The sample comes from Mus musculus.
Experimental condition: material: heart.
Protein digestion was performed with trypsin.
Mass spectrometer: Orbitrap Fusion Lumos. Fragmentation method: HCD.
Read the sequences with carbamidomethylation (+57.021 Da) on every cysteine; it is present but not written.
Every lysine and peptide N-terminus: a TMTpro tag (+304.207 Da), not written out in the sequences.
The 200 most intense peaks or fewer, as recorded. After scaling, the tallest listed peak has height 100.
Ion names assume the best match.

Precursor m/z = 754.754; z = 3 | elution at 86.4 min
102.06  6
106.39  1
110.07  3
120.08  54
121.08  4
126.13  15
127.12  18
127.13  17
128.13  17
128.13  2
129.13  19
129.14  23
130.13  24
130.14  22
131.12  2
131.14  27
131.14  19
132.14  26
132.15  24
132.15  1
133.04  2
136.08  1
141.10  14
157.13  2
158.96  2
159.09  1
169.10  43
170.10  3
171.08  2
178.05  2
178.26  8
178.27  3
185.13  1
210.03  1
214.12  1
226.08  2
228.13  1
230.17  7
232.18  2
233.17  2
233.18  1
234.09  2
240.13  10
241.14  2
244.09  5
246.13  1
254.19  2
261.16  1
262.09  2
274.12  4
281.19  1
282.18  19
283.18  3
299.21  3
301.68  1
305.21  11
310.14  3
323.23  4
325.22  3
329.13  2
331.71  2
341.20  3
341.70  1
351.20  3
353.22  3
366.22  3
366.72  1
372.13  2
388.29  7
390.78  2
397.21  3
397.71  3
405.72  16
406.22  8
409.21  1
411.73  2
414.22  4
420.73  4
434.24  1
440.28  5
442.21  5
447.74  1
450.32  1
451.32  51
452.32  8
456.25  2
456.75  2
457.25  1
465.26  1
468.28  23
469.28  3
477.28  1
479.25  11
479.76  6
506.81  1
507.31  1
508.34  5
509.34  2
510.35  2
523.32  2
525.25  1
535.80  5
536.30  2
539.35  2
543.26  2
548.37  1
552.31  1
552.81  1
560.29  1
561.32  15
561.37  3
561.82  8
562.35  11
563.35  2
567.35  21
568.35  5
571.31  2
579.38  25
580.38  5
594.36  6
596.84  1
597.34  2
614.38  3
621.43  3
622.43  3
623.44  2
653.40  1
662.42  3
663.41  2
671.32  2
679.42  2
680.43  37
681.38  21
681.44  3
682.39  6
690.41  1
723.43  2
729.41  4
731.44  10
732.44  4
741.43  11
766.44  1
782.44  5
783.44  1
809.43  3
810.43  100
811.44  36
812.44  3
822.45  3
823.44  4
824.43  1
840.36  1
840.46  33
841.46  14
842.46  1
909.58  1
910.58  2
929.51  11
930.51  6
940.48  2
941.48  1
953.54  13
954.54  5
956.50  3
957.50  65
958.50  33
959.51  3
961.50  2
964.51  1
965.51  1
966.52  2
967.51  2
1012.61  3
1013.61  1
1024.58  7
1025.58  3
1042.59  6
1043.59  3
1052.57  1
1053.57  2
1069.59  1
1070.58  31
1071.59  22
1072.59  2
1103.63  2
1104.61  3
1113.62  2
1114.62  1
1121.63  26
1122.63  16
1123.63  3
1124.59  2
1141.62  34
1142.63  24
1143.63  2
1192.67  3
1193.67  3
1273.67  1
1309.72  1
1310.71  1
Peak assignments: y1 (451.32), y2 (579.38), y3 (680.43), y4 (840.46), y4 2+ (420.73), y5 (953.54), y5 2+ (477.28), y6 (1024.58), y7 (1121.63), y7 2+ (561.32), y8 (1192.67), y8 2+ (596.84), b1 (468.28), b2 (567.35), b4 (810.43), b5 (957.50), b6 (1070.58), b7 (1141.62), b9 (1309.72), y2-H2O (561.37), y2-NH3 (562.35), y3-H2O (662.42), y3-NH3 (663.41), y3-H2O 2+ (331.71), y4-H2O (822.45), y4-NH3 (823.44), y4-H2O 2+ (411.73), y7-H2O (1103.63), y7-NH3 (1104.61), y7-H2O 2+ (552.31), y7-NH3 2+ (552.81), y11-H2O 2+ (782.44), b5-NH3 (940.48), b6-H2O (1052.57), b6-NH3 (1053.57), b7-NH3 (1124.59), a1 (440.28), a2 (539.35), a3 (653.40), a5 (929.51), a6 (1042.59), a7 (1113.62), AP-CO internal (141.10), LA-CO internal (157.13), AP internal (169.10), LA internal (185.13), VN internal (214.12), NE-H2O internal (226.08), FL-CO internal (233.17), CT-CO internal (234.09), APA internal (240.13), NE internal (244.09), LC-CO internal (246.13), FL internal (261.16), CT internal (262.09), LC internal (274.12), LAP internal (282.18), LAPA internal (353.22), PALC internal (442.21), PALCT internal (543.26), PALCTQ internal (671.32), immonium E (102.06), immonium F (120.08), immonium C(cam) (133.04), immonium Y (136.08), whole tag (305.21), tag reporter (126.13), tag reporter (127.12), tag reporter (127.13), tag reporter (128.13), tag reporter (128.13), tag reporter (129.13), tag reporter (129.14), tag reporter (130.13), tag reporter (130.14), tag reporter (131.14), tag reporter (131.14), tag reporter (132.14), tag reporter (132.15), tag reporter (132.15), immonium F 13C (121.08), AP internal 13C (170.10), APA internal 13C (241.14), LAP internal 13C (283.18), y1 13C (452.32), b1 13C (469.28), y7 2+ 13C (561.82), y2-NH3 13C (563.35), b2 13C (568.35), y2 13C (580.38), y8 2+ 13C (597.34), b4 13C (811.44), b4 13C2 (812.44), y4-NH3 13C (824.43), y4 13C (841.46), y4 13C2 (842.46), a5 13C (930.51), b5-NH3 13C (941.48), y5 13C (954.54), b5 13C (958.50), b5 13C2 (959.51), y6 13C (1025.58), a6 13C (1043.59), b6 13C (1071.59), b6 13C2 (1072.59), a7 13C (1114.62), y7 13C (1122.63), y7 13C2 (1123.63), b7 13C (1142.63), b7 13C2 (1143.63), y8 13C (1193.67), b9 13C (1310.71)
Peptide candidates:
- YVNEFLAPALCTQK 0.99
Mods: only the fixed ones
Calculated monoisotopic mass: 2261.2375 Da
Intensity explained: 82%
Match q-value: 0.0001
Organism: Mus musculus
Measured neutral mass: 2261.240 Da
Residues the ladder does not order: N3-E4